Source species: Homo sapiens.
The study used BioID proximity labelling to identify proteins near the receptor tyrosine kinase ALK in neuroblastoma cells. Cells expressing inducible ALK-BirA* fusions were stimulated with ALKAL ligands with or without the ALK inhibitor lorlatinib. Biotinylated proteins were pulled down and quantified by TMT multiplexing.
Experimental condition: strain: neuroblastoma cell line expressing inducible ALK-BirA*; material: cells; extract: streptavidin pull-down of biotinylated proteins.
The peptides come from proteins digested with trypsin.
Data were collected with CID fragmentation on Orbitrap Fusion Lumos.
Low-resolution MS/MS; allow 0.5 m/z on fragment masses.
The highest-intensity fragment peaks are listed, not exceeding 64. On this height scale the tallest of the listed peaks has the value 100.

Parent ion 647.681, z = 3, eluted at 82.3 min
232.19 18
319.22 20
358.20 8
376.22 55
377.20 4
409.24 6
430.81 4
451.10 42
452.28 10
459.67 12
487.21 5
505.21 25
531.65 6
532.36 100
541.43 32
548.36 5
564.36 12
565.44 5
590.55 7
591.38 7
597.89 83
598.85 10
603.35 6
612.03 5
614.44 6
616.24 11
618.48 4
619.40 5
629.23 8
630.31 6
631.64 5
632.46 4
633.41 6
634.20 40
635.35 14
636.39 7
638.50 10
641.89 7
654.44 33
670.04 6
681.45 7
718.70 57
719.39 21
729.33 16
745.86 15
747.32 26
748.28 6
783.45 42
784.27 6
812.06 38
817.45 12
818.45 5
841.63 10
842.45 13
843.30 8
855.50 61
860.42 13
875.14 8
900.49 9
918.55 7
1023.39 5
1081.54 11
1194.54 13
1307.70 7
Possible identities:
- [TMTpro]-NAIDVTYLLEEGSGR	very high, 99%
Modifications: a TMTpro tag on the N-terminus | Chemical formula: C78[13C]7H138N20[15N]2O29 | Monoisotopic mass: 1940.0176 Da | Share of listed intensity explained: 77% | Cleavages seen: 10 of 14 | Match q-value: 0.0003 | Protein's organism: Homo sapiens | Measured neutral mass: 1940.021 Da
Fragment matches: 232.19 = y2, 319.22 = y3, 376.22 = y4, 505.21 = y5, 634.20 = y6, 747.32 = y7, 860.42 = y8, 430.81 = y8(2+), 1023.39 = y9, 670.04 = y12(2+), 603.35 = b3, 817.45 = b5, 918.55 = b6, 1081.54 = b7, 541.43 = b7(2+), 1194.54 = b8, 597.89 = b8(2+), 1307.70 = b9, 654.44 = b9(2+), 718.70 = b10(2+), 783.45 = b11(2+), 812.06 = b12(2+), 855.50 = b13(2+), 358.20 = y4-H2O, 487.21 = y5-H2O, 616.24 = y6-H2O, 729.33 = y7-H2O, 842.45 = y8-H2O, 900.49 = b6-H2O, 532.36 = b7-H2O(2+), 875.14 = b14-H2O(2+), 641.89 = p-H2O(3+), 377.20 = y4 isotope, 635.35 = y6 isotope, 748.28 = y7 isotope, 818.45 = b5 isotope, 843.30 = y8-H2O isotope